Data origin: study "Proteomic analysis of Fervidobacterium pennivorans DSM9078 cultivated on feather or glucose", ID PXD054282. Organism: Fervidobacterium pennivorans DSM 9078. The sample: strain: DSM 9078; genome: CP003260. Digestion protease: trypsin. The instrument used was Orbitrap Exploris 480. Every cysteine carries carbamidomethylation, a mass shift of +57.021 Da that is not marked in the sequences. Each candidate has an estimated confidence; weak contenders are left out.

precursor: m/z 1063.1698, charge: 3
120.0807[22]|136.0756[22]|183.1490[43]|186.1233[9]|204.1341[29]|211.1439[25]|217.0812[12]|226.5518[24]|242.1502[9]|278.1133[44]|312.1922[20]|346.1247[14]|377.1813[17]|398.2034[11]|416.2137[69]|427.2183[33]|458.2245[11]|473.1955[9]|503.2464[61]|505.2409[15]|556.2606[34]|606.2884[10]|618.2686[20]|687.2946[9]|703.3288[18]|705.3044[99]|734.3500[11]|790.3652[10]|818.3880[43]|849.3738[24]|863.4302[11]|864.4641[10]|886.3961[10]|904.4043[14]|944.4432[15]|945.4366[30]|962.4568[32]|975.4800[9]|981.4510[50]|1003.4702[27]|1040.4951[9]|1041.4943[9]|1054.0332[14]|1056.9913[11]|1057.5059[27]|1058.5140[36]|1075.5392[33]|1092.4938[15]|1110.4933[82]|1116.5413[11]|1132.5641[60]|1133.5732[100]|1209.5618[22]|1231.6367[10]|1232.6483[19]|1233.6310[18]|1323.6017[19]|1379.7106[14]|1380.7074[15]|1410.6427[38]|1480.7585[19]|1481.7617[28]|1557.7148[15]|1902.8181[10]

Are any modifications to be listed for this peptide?
No, nothing to report.

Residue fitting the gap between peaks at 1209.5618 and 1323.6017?
Observed difference: 114.0399. Matching residue: asparagine (N). Residue mass: 114.0429.

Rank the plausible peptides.
YNVQTQDIIPITDEFSNVEYISDSPDGK
How sure: 99%

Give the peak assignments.
120.08 → imm. F
136.08 → imm. Y
183.15 → internal-IP-CO
186.12 → y2-H2O
204.13 → y2
211.14 → internal-IP
217.08 → internal-TD
278.11 → b2
312.19 → internal-PIT
346.12 → internal-TDE
377.18 → b3
398.20 → y4-H2O
416.21 → y4
427.22 → internal-PITD
458.22 → internal-TQDI
473.20 → internal-QTQD
503.25 → y5
505.24 → b4
556.26 → internal-PITDE
606.29 → b5
618.27 → y6
687.29 → y7-H2O
703.33 → internal-PITDEF
705.30 → y7
734.35 → b6
818.39 → y8
849.37 → b7
944.44 → b8-H2O
945.44 → b8-NH3
962.46 → b8
981.45 → y9
1056.99 → y19++
1058.51 → b9-NH3
1075.54 → b9
1110.49 → y10
1209.56 → y11
1323.60 → y12
1410.64 → y13
1557.71 → y14
1902.82 → y17

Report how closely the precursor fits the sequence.
Calc. m/z 1063.1700, error -0.2 ppm.

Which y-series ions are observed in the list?
y2, y4, y5, y6, y7, y8, y9, y10, y11, y12, y13, y14, y17 and y19.

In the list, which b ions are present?
b2, b3, b4, b5, b6, b7, b8 and b9.

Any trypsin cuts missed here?
None were missed.